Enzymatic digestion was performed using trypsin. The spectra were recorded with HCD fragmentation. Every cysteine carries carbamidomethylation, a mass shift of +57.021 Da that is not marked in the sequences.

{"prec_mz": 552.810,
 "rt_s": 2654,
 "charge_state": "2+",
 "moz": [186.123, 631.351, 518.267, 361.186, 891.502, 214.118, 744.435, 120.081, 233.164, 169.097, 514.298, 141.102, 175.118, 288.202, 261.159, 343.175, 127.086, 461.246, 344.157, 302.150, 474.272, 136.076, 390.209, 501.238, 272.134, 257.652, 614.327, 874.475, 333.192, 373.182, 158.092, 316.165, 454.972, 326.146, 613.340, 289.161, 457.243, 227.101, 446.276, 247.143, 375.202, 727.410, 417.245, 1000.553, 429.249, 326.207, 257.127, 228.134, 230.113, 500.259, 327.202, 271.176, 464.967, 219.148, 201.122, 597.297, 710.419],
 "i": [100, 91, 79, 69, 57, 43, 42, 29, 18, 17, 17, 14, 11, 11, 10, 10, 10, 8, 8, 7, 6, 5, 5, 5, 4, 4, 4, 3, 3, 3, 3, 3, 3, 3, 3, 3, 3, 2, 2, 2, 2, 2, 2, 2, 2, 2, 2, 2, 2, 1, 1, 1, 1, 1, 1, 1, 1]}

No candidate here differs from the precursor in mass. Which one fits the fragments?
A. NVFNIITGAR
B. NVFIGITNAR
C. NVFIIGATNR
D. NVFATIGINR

C
Matched fragment ions of the b and y series: 5 for A, 8 for B, 11 for C and 6 for D.

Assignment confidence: confident, 99%
Assignments: 186.123: a2, 631.351: y6, 518.267: y5, 361.186: b3, 891.502: y8, 214.118: b2, 744.435: y7, 120.081: immonium F, 233.164: internal-FI-28, 175.118: y1, 261.159: internal-FI, 343.175: b3-18, 461.246: y4, 344.157: b3-17, 474.272: b4, 390.209: y3, 501.238: y5-17, 272.134: y2-17, 614.327: y6-17, 874.475: y8-17, 333.192: a3, 373.182: y3-17, 158.092: y1-17, 613.340: y6-18, 289.161: y2, 457.243: b4-17, 446.276: a4, 247.143: internal-VF, 727.410: y7-17, 230.113: internal-GAT, 500.259: y5-18, 219.148: internal-VF-28